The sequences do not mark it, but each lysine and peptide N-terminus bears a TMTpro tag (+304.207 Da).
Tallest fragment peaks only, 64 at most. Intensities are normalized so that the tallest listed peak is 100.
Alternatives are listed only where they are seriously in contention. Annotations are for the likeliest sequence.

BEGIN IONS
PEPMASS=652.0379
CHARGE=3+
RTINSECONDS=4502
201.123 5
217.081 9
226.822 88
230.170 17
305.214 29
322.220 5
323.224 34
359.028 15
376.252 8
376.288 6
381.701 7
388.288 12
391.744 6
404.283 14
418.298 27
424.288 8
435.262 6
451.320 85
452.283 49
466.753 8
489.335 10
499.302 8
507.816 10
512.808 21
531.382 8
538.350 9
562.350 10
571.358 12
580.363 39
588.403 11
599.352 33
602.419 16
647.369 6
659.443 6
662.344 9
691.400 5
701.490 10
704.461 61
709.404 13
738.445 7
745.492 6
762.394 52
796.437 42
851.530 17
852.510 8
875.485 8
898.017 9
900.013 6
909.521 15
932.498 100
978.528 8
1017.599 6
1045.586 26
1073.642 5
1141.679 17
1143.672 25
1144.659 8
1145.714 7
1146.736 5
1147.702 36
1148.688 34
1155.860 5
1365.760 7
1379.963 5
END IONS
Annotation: 305.214 intact tag; 376.288 a1; 404.283 b1; 451.320 y1; 562.350 y2-H2O; 580.363 y2; 647.369 b3; 691.400 y3-H2O; 709.404 y3; 762.394 b4; 796.437 y4; 875.485 b5; 909.521 y5; 932.498 b6; 1045.586 b7
Best match: VNEDLGLLSEEK, 99%
Monoisotopic mass: 1953.0916 Da
Intensity explained: 37%
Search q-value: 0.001

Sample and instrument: Protease used: trypsin. Instrument | Orbitrap Fusion Lumos.